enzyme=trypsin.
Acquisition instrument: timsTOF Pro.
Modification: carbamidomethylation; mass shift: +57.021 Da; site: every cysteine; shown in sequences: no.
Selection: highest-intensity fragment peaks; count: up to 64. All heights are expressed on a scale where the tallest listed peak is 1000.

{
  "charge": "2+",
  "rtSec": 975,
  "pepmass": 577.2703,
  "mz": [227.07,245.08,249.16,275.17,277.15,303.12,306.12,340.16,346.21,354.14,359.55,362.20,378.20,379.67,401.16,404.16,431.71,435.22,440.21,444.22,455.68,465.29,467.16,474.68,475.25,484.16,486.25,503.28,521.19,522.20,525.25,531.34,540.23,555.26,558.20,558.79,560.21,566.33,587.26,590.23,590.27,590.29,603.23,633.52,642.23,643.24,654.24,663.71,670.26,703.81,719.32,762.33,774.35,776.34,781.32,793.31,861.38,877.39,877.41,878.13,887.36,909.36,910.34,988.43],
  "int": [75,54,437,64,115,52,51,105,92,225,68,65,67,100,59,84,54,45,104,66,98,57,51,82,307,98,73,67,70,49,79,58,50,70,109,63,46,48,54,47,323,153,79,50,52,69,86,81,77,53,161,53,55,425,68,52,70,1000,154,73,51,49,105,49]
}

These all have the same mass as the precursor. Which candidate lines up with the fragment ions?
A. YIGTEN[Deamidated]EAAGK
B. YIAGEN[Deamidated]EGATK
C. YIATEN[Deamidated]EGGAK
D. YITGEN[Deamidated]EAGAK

D. Matched b and y ions: 8 for A, 2 for B, 3 for C and 10 for D.

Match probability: 99%
Ion assignments: y9 877.39, a2 249.16, y8 776.34, y6 590.27, y5 475.25, y7 719.32, b2 277.15, y8-H2O 2+ 379.67, y4 346.21, b3 378.20, y3 275.17, b4 435.22